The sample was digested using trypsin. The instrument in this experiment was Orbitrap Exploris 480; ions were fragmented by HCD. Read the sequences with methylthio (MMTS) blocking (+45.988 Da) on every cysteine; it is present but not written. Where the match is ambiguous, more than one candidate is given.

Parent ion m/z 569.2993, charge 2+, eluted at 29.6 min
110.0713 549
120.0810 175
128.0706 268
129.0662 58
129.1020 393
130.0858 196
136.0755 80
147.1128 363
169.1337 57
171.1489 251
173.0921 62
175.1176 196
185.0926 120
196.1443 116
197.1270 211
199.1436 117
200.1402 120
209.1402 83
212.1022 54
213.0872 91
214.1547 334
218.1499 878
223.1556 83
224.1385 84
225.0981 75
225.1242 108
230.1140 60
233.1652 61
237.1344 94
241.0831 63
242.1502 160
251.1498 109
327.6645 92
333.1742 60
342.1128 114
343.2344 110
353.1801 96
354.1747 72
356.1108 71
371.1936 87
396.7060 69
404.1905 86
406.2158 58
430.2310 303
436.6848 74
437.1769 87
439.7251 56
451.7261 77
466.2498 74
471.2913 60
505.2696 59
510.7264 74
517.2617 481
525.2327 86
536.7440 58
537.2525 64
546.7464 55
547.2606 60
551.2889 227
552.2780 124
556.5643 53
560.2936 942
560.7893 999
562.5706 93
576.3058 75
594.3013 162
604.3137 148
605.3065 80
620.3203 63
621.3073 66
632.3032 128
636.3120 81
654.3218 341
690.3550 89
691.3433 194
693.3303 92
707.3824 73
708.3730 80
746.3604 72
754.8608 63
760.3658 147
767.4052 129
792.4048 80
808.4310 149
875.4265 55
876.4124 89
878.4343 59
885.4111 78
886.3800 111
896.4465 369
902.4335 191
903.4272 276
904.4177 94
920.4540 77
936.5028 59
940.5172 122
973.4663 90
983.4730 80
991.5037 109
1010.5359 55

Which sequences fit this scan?
  QLEIHSPDAK [0.99]

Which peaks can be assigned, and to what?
[(110.0713, "immonium H"), (129.1020, "y1-H2O"), (130.0858, "y1-NH3"), (147.1128, "y1"), (185.0926, "internal SP"), (200.1402, "y2-H2O"), (213.0872, "internal PD"), (214.1547, "a2"), (218.1499, "y2"), (223.1556, "internal IH-CO"), (224.1385, "b2-H2O"), (225.0981, "internal HS"), (225.1242, "b2-NH3"), (242.1502, "b2"), (251.1498, "internal IH"), (327.6645, "y6^2"), (333.1742, "y3"), (353.1801, "b3-H2O"), (371.1936, "b3"), (430.2310, "y4"), (437.1769, "internal HSPD"), (439.7251, "y8-H2O^2"), (451.7261, "b8-H2O^2"), (505.2696, "y9^2"), (517.2617, "y5"), (560.2936, "precursor-H2O^2"), (560.7893, "precursor-NH3^2"), (604.3137, "b5-NH3"), (636.3120, "y6-H2O"), (654.3218, "y6"), (690.3550, "b6-H2O"), (691.3433, "b6-NH3"), (708.3730, "b6"), (767.4052, "y7"), (878.4343, "y8-H2O"), (896.4465, "y8"), (902.4335, "b8-H2O"), (903.4272, "b8-NH3"), (920.4540, "b8"), (973.4663, "b9-H2O")]

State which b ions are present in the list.
b2, b3, b6 and b8.

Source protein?
Beta-1-syntrophin (Sntb1, A6HRH8), residues 265 to 274.